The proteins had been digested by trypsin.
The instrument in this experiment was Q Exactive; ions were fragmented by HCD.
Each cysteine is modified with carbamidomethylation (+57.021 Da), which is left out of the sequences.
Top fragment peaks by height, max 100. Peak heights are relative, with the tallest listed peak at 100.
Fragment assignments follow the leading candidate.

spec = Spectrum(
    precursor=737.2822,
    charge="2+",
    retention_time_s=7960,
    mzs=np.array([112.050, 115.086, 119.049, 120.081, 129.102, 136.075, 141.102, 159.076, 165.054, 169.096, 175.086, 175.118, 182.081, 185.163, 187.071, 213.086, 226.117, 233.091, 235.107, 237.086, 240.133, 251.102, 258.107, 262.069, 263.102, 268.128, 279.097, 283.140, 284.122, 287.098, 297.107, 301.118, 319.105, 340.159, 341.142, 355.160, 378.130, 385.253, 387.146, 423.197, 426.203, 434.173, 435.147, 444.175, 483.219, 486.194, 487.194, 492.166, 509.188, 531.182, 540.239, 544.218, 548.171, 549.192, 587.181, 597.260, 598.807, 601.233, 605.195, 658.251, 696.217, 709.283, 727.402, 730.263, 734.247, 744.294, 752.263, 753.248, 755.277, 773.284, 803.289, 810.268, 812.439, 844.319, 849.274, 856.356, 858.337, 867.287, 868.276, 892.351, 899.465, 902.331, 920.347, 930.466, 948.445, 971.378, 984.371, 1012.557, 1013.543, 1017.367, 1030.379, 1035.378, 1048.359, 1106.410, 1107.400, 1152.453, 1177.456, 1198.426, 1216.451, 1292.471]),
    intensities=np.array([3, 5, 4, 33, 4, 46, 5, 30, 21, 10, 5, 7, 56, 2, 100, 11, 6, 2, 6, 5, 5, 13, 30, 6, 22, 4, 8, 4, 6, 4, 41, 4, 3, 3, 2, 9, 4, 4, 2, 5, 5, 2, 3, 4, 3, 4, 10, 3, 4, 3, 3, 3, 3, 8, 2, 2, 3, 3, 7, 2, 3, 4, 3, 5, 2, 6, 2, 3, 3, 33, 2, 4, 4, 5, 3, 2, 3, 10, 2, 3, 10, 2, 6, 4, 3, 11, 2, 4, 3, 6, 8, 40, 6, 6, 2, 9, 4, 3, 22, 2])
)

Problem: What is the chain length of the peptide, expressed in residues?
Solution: 16 residues long.

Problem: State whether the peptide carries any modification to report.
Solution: The answer is yes: oxidation on M9.

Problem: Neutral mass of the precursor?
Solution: It comes to 1472.550 Da, via (m/z − 1.00728) × 2.

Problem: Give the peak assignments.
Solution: 182.081 y1; 297.107 y2; 444.175 y3; 730.263 y7; 1048.359 y11; 1216.451 y13; 187.071 b2; 258.107 b3; 355.160 b4; 483.219 b6; 540.239 b7; 597.260 b8; 744.294 b9; 858.337 b11; 1030.379 b13; 1177.456 b14; 1292.471 b15; 279.097 y2-H2O; 984.371 y11-CH4SO; 1152.453 y13-CH4SO; 159.076 a2; 141.102 AP-CO internal; 169.096 AP internal; 226.117 PAG internal; 235.107 DF-CO internal; 240.133 AAP internal; 263.102 DF internal; 283.140 PAGG internal; 287.098 GGGD internal; 319.105 GGGM[Oxidation] internal; 340.159 PAGGG internal; 378.130 DFD internal; 435.147 GDFD internal; 487.194 PAGGGM[Oxidation] internal; 120.081 imm(F); 136.075 imm(Y)

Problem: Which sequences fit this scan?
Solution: DAAPAGGGM[Oxidation]GGGDFDY
ID confidence: 0.99
Could also be: none in contention